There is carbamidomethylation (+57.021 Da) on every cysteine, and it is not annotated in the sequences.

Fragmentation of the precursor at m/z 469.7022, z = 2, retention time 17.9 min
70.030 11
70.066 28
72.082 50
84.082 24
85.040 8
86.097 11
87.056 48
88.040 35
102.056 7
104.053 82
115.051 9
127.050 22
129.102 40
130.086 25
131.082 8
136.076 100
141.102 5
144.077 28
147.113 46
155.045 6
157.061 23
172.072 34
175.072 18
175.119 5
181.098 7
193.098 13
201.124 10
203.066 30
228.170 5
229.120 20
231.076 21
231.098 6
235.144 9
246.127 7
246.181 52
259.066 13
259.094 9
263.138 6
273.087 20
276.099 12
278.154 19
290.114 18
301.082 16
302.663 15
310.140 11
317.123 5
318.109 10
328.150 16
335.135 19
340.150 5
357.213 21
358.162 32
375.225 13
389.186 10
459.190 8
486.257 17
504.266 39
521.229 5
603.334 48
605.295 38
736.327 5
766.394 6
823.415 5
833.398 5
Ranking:
1. SDMPTEMK, 99%
Monoisotopic mass: 937.3885 Da
Mass error: +1.4 ppm
Intensity explained: 34%
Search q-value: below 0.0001
Stretches of unproven order: S1-D2, P4-E6
Peak annotations: 147.113 y(1), 278.154 y(2), 605.295 y(5), 736.327 y(6), 203.066 b(2), 129.102 y(1)-18, 130.086 y(1)-17, 389.186 y(3)-18, 175.072 a(2), 310.140 int(PTE-18), 328.150 int(PTE), 459.190 int(MPTE), 70.066 imm P, 84.082 imm K-17, 88.040 imm D, 102.056 imm E, 104.053 imm M
Likely co-fragmented peptide: NGYVEEVK, 2+, precursor 469.24. Ions: 172.072 b(2), 246.181 y(2), 335.135 b(3), 375.225 y(3), 504.266 y(4), 603.334 y(5), 766.394 y(6), 823.415 y(7)

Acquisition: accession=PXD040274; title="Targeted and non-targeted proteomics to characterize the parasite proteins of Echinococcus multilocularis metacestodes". Organism of origin: Echinococcus multilocularis. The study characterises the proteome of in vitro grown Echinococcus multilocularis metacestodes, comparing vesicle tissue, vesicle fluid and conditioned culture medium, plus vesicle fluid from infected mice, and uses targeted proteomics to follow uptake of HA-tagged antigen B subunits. Sample conditions: material: metacestode vesicle tissue; method: nanoLC C18, Q Exactive, data-dependent label-free. Proteins were digested with trypsin. The spectra were recorded with HCD fragmentation.